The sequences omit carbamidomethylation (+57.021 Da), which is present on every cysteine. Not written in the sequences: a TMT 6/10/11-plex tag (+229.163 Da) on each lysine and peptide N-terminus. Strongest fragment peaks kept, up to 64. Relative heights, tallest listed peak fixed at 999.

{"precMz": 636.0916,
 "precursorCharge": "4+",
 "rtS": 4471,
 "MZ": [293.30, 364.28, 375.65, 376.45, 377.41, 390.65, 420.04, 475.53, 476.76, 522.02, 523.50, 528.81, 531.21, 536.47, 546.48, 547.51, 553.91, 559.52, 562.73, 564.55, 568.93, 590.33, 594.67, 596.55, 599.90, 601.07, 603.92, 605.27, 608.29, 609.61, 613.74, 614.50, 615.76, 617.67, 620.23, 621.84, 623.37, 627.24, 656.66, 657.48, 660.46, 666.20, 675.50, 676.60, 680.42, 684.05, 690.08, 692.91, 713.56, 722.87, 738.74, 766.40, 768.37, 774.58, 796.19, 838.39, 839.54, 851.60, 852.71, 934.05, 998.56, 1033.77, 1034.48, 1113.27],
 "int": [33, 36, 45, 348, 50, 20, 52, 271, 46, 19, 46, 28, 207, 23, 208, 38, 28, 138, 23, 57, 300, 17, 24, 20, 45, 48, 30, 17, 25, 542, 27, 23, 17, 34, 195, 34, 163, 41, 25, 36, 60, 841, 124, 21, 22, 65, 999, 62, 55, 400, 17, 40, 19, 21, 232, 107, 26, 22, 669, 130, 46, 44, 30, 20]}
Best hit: NLHDALSGHTSNNIYEAVK (0.99)
Elemental formula: C105[13C]8H179N29[15N]2O35
Matched intensity: 70%
Backbone bonds with an ion: 6 of 18
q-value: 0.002
Protein match: Elongator complex protein 3 (ELP3, Q9H9T3)
Organism: Homo sapiens
Observed mass: 2540.337 Da
Order not shown by the fragments: N1-N13
Fragment ions: 690.08 b17+++; 666.20 b16+++; 852.71 b14++; 722.87 b18+++; 376.45 y1; 568.93 b14+++; 475.53 y2; 796.19 b13++; 546.48 y3; 531.21 b13+++; 623.37 b15+++; 934.05 b15++; 675.50 y4; 838.39 y5; 377.41 y1 iso1; 998.56 b16++; 547.51 y3 iso1; 657.48 y4-H2O; 839.54 y5 iso1; 676.60 y4 iso1

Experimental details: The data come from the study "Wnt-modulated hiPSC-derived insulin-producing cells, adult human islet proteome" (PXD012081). Organism of origin: Homo sapiens. Sample details: run type: fraction series; material: hiPSC-derived pancreatic endocrine cells and adult pancreatic islets (mixed in TMT pool); extract: basic pH reversed-phase peptide fraction. The proteins were cleaved with trypsin. Tandem mass spectra were obtained on Orbitrap Fusion by means of CID fragmentation. Low-resolution MS/MS; allow 0.5 m/z on fragment masses.